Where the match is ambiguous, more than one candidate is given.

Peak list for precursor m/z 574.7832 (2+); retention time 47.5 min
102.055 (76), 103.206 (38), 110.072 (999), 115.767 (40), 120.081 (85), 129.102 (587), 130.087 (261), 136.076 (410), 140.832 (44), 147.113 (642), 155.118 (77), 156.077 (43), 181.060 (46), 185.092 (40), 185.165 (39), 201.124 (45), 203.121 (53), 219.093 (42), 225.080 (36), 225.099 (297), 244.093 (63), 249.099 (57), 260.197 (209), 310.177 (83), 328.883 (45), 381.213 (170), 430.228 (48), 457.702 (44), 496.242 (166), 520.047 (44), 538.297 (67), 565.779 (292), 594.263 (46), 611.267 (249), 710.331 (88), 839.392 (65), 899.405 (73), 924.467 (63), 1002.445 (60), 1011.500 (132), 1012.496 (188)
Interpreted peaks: 147.113 [y1 +K], 310.177 [y2 +Y], 381.213 [y3 +A], 496.242 [y4 +D], 611.267 [y5 +N(deam)], 710.331 [y6 +V], 924.467 [y8 +TL], 1011.500 [y9 +S], 225.099 [b2 +HS], 538.297 [b5 +TLV], 839.392 [b8 +N(deam)DA], 1002.445 [b9 +Y], 129.102 [y1-H2O], 130.087 [y1-NH3], 565.779 [p-H2O++], 110.072 [Imm-H], 136.076 [Imm-Y]
First choice: HSTLVN(deam)DAYK (firm, 99%)
Modifications: deamidation on N6; Bond coverage: 8 of 9; Protein: Iron-sulfur cluster co-chaperone protein HscB (HSCB, Q8IWL3); Position in protein: 120-129

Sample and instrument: The material is from Homo sapiens. Conditions of this sample: method: Q Exactive, LC-MS/MS. Digest: trypsin. Fragmentation was carried out by HCD.